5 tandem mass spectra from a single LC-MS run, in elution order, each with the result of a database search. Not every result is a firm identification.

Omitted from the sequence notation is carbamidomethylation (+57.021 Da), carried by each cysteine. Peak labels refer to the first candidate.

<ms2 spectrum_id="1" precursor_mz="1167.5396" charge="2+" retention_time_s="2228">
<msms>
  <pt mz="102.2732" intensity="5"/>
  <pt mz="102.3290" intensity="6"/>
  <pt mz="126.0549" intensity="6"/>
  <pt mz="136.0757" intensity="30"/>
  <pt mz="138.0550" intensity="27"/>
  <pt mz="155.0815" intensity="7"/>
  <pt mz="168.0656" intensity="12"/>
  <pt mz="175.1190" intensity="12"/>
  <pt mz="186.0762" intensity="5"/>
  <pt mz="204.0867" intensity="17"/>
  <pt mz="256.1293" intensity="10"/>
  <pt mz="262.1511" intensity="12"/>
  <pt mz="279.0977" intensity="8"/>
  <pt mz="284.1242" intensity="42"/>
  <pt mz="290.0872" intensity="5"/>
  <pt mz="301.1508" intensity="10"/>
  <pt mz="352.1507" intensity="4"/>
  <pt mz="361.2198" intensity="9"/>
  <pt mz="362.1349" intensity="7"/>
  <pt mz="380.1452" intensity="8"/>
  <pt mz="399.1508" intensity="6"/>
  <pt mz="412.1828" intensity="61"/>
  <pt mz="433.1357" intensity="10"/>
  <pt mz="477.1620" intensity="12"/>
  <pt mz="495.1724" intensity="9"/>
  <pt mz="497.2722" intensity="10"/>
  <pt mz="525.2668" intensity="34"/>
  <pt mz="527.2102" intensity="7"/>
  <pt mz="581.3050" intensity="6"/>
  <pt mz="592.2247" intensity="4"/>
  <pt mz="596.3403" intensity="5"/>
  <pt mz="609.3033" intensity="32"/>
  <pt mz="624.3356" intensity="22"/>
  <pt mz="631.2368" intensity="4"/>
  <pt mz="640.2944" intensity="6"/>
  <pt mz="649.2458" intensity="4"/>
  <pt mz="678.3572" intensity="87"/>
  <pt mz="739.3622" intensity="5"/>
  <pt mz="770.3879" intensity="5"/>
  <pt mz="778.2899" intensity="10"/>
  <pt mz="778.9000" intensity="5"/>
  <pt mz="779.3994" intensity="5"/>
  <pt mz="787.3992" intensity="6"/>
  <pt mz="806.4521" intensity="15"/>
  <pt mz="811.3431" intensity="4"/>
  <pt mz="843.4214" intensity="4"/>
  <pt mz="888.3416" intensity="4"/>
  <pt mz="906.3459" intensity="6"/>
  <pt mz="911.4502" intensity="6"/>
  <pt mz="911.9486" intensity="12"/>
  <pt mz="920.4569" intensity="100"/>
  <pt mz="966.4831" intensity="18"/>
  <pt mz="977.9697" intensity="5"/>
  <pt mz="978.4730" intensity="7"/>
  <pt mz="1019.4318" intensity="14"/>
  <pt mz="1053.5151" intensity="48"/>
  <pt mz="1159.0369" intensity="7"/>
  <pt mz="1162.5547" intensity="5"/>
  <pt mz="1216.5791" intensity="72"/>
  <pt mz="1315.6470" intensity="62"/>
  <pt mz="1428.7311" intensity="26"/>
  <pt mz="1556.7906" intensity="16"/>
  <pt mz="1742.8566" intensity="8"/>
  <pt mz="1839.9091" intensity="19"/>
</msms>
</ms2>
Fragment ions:
y16^2+	920.4569
y6	678.3572
y10	1216.5791
y11	1315.6470
internal PGEQ	412.1828
y9	1053.5151
internal PGE	284.1242
internal PGEQI	525.2668
imm. Y	136.0757
y12	1428.7311
internal PGEQIV	624.3356
y16	1839.9091
y8	966.4831
y13	1556.7906
y7	806.4521
b9	1019.4318
y16-NH3^2+	911.9486
b4-H2O	477.1620
y2	262.1511
y1	175.1190
b7	778.2899
b4	495.1724
y3	361.2198
internal S[Formyl]Y	279.0977
b3	380.1452
y15	1742.8566
y17^2+ M+1	978.4730
internal PG	155.0815
p-NH3^2+	1159.0369
b3-H2O	362.1349
y16-H2O^2+	911.4502
b8	906.3459
y5	581.3050
internal DPGE	399.1508
y13^2+ M+1	779.3994
y13^2+	778.9000
y17^2+	977.9697
y13-NH3^2+	770.3879
a3	352.1507
b5	592.2247
y14^2+	843.4214
b8-H2O	888.3416
b6-H2O	631.2368
b6	649.2458
ID: TS[Formyl]YDPGEQIVYSCKPGYVSR
Chance of being right: 0.50
Alternative assignments: T[Formyl]SYDPGEQIVYSCKPGYVSR, 0.20; [Formyl]-TSYDPGEQIVYSCKPGYVSR, 0.15; other, 0.15
The site of the modification is ambiguous.

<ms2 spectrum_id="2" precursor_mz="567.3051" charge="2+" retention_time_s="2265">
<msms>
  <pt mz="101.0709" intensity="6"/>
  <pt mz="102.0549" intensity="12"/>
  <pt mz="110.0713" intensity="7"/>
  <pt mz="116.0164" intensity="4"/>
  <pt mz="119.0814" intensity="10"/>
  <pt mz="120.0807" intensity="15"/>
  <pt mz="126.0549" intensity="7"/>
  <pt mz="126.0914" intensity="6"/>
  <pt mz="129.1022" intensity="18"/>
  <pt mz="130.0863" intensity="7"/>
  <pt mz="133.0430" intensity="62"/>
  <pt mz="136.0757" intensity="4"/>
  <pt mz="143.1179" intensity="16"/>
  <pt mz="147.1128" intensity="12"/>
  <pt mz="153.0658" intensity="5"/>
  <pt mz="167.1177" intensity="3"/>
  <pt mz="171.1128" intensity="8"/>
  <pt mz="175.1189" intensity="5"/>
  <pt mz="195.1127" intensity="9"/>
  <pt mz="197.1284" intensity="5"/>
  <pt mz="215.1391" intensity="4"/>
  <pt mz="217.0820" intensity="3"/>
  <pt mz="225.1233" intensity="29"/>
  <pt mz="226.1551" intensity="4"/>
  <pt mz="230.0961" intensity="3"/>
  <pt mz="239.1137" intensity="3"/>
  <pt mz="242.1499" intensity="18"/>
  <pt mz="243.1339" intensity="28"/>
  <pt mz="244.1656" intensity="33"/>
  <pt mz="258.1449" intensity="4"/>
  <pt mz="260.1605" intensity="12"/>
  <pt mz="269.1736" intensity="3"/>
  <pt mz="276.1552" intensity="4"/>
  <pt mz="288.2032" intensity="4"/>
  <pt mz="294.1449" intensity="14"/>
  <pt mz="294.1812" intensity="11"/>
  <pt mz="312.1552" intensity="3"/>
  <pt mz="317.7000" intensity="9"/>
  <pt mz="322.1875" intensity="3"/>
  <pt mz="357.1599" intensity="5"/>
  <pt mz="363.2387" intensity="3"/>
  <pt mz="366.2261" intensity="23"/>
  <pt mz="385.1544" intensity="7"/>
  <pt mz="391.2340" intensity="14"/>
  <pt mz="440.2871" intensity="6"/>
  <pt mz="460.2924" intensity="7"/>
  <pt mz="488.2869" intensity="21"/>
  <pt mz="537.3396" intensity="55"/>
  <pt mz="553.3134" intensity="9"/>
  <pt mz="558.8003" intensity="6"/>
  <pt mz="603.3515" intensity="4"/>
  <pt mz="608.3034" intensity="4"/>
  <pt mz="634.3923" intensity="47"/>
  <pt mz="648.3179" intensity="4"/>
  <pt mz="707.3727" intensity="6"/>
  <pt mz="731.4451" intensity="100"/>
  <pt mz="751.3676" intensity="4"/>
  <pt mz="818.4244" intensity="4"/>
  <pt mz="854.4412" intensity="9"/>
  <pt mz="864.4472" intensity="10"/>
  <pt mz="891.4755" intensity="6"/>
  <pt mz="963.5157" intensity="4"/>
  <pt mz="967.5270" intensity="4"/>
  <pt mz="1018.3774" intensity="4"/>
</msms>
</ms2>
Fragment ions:
y7	731.4451
imm. C(cam)	133.0430
y5	537.3396
y6	634.3923
y2	244.1656
b2-H2O	225.1233
b2	243.1339
y7^2+	366.2261
internal PPPPV	488.2869
y1-H2O	129.1022
internal PPPV	391.2340
y1	147.1128
internal PPV	294.1812
y6^2+	317.7000
internal PP	195.1127
b3-H2O	385.1544
y1-NH3	130.0863
y8	891.4755
y4	440.2871
internal PV	197.1284
a2	215.1391
y2-H2O	226.1551
internal PP-CO	167.1177
y5^2+	269.1736
ID: [Formyl]-ITCPPPPVPK
Chance of being right: 0.80
Alternative assignments: IT[Formyl]CPPPPVPK, 0.10
The site of the modification is ambiguous.

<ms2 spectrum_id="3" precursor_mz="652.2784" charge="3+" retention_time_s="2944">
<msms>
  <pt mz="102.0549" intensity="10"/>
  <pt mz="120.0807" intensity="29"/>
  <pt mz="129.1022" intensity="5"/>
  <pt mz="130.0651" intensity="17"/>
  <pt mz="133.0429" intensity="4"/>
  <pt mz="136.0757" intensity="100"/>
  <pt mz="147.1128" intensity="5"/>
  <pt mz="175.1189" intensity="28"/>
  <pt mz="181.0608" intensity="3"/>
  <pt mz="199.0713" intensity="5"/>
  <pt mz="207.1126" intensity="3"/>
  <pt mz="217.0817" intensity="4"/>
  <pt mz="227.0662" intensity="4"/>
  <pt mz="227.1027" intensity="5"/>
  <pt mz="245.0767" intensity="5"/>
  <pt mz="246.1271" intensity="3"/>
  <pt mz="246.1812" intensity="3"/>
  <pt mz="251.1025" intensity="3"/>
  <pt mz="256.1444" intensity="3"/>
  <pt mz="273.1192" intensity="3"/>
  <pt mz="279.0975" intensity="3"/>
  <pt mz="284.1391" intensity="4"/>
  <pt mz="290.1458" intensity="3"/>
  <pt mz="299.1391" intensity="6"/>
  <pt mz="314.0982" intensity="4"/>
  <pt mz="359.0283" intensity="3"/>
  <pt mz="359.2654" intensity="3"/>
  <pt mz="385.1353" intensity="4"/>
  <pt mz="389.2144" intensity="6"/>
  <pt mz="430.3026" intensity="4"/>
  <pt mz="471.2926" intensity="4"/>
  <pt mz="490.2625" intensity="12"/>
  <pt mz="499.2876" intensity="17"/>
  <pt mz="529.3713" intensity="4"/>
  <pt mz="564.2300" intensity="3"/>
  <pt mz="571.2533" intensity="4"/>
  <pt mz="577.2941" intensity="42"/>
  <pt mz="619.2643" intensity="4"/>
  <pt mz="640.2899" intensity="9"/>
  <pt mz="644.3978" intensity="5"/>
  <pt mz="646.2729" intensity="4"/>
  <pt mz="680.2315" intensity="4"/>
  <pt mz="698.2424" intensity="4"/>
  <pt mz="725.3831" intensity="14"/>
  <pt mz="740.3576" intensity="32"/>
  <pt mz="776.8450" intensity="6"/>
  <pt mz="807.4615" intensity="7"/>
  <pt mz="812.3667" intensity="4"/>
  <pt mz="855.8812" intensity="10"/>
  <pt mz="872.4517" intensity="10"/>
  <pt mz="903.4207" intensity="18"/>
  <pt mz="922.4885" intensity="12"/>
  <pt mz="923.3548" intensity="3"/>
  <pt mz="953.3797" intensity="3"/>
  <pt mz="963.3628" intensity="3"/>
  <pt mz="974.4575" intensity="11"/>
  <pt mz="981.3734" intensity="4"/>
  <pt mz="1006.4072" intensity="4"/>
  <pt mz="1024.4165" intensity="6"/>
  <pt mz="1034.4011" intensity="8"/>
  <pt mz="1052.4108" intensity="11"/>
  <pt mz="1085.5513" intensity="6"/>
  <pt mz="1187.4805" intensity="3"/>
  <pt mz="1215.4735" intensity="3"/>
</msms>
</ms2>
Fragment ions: nothing assigned
ID: not identified

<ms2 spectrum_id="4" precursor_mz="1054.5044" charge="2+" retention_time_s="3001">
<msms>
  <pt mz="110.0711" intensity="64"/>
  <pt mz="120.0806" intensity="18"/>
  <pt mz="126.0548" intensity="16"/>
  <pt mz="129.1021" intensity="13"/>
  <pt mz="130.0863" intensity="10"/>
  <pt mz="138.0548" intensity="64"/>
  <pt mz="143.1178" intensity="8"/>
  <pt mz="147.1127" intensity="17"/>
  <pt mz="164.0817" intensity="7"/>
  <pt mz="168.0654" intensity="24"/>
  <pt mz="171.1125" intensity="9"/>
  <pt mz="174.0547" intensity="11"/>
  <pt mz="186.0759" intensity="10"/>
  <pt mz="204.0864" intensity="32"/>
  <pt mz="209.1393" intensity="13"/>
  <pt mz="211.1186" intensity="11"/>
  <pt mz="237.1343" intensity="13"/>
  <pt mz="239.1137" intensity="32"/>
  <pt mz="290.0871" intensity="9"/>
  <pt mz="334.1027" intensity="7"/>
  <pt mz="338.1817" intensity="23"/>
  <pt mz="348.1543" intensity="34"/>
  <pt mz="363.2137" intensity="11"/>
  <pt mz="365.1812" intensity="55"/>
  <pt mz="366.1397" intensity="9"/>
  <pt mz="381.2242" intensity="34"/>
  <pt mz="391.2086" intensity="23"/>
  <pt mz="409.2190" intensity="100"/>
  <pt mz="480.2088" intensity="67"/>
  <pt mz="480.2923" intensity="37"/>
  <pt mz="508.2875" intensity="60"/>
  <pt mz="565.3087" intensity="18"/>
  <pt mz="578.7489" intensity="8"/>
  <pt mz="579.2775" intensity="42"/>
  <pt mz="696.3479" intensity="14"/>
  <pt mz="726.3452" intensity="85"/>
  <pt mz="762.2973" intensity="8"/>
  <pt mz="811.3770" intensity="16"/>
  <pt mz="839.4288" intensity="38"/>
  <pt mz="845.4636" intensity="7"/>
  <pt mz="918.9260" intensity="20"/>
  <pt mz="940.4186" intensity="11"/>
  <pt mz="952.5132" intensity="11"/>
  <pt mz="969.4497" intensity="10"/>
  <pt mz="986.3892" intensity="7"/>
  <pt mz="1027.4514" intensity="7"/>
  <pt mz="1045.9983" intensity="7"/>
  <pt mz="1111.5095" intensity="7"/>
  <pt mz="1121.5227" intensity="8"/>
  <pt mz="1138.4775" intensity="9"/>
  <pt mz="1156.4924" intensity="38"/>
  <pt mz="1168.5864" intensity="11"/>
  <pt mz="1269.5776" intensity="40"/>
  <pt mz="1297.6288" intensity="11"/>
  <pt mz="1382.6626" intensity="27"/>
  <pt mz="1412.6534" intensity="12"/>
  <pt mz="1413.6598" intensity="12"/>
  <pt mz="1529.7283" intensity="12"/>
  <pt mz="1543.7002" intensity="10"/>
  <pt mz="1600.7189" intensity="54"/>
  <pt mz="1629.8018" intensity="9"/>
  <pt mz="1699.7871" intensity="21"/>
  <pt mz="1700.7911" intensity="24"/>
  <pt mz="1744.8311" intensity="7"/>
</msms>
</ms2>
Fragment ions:
b4	409.2190
y5	726.3452
y3	480.2088
imm. H	110.0711
b5	508.2875
y2	365.1812
y13	1600.7189
y4	579.2775
b12	1269.5776
b11	1156.4924
y6	839.4288
a5	480.2923
a4	381.2242
y2-NH3	348.1543
internal TH	239.1137
b13	1382.6626
y14 M+1	1700.7911
b4-H2O	391.2086
internal VTH	338.1817
y14	1699.7871
y15^2+	918.9260
imm. F	120.0806
b6	565.3087
y1	147.1127
b8	811.3770
b7	696.3479
internal HV-CO	209.1393
internal HV	237.1343
y1-H2O	129.1021
b14	1529.7283
y11 M+1	1413.6598
y11	1412.6534
y9	1168.5864
y10	1297.6288
internal TH-CO	211.1186
y7	952.5132
b9	940.4186
y16^2+	969.4497
y1-NH3	130.0863
y12	1543.7002
b11-H2O	1138.4775
b2	171.1125
a2	143.1178
b11^2+	578.7489
b10	1027.4514
internal DW[Dioxidation]	334.1027
p-NH3^2+	1045.9983
ID: AVTHVGMDESEIIFVDW[Dioxidation]K
Chance of being right: 0.90
PTMs: dioxidation on W17
Backbone bonds with an ion: 16 of 17
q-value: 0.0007

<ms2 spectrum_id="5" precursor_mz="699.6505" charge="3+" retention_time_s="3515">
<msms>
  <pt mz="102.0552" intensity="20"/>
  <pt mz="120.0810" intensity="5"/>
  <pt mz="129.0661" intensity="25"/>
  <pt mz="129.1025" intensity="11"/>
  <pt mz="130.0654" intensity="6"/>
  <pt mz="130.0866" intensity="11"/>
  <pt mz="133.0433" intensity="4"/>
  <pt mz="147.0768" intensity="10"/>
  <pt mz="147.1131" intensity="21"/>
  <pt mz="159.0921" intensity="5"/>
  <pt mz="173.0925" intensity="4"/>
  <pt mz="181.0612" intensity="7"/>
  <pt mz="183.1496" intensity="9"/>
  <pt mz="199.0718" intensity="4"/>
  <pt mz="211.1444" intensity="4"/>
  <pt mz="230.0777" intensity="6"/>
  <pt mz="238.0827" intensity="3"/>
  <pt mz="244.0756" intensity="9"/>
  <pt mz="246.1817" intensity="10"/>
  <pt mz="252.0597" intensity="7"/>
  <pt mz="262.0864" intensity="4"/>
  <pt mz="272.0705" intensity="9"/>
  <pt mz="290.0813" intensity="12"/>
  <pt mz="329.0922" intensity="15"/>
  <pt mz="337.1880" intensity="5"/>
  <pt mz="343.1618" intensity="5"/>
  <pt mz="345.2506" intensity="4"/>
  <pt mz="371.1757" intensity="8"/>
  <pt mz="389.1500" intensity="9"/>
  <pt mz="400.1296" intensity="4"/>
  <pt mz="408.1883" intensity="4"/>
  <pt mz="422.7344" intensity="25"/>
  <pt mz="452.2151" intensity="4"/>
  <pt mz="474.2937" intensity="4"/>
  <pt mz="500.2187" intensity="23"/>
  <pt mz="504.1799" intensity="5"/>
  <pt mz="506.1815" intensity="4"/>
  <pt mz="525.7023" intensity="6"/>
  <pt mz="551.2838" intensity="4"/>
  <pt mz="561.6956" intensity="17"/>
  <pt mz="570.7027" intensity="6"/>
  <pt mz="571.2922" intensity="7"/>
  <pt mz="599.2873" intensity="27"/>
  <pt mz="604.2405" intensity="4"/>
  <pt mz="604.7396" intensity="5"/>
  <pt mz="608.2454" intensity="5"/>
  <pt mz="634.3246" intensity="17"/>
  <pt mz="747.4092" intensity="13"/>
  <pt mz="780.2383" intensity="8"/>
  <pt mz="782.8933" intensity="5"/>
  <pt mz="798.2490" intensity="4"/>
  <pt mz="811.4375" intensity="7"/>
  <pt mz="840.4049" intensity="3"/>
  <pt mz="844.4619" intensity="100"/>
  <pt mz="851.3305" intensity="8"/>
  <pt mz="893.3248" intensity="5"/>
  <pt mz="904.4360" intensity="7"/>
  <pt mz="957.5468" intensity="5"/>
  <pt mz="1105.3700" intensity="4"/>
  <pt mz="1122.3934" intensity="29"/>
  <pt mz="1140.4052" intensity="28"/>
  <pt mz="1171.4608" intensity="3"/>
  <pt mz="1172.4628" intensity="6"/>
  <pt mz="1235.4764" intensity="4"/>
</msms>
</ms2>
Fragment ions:
y7	844.4619
b10-H2O	1122.3934
b10	1140.4052
internal PLCEV	599.2873
internal GA	129.0661
y7^2+	422.7344
internal PLCE	500.2187
y1	147.1131
a1	102.0552
y5	634.3246
b3-H2O	329.0922
y6	747.4092
b2	290.0813
y1-H2O	129.1025
y1-NH3	130.0866
y2	246.1817
b2-H2O	272.0705
internal CEV	389.1500
internal IP-CO	183.1496
internal PLC	371.1757
b7-H2O	780.2383
y16^2+	904.4360
internal ND	230.0777
imm. W	159.0921
b8-H2O	893.3248
internal IND	343.1618
y8	957.5468
a2	262.0864
internal IP	211.1444
b4-H2O	400.1296
y4	474.2937
b7	798.2490
imm. C(cam)	133.0433
b11-H2O	1235.4764
y3	345.2506
y14^2+	840.4049
ID: ECGADGWINDIPLCEVVK and a sodium ion in place of a proton (+21.982 Da), position not fixed by the fragments
Chance of being right: 0.90
Protein match: Complement factor H (Cfh, P06909)

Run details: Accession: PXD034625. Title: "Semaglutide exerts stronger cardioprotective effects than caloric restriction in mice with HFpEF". The biological source of the sample is Mus musculus. Aged female mice were fed a high-fat diet with angiotensin II infusion to model HFpEF, then treated with semaglutide, vehicle or pair feeding, and compared with chow controls. Left ventricle and plasma proteomes were measured. Recorded for this sample: material: blood plasma. Proteins were cut into peptides with trypsin. Dissociation method: HCD.